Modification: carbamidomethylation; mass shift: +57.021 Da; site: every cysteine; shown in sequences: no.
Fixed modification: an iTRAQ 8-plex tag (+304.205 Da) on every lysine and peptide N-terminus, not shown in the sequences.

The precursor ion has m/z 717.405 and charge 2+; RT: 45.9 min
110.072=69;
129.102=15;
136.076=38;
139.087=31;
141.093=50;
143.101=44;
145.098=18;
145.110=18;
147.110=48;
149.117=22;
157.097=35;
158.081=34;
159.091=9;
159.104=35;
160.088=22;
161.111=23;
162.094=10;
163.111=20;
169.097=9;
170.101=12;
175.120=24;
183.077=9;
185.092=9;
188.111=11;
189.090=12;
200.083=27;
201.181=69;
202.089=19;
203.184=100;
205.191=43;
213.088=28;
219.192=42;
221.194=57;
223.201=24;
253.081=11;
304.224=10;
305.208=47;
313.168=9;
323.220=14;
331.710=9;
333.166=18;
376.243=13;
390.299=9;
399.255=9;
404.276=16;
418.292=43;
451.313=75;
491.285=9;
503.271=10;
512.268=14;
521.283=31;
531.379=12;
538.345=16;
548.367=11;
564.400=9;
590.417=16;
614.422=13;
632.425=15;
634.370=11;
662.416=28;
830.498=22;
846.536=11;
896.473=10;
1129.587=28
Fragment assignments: no ion series assigned
Candidates, best first: unknown

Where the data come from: In terms of species, the sample is from Sus scrofa domesticus. Recorded for this sample: run type: fraction series; strain: Duroc x Landrace x Large White crossbred; material: longissimus dorsi skeletal muscle; multiplexed diets: control (1.31% lysine), lysine deficiency (0.83% lysine), lysine rescue, pooled reference; fraction: 10. Protein cleavage by trypsin. These are HCD spectra acquired on Orbitrap Fusion.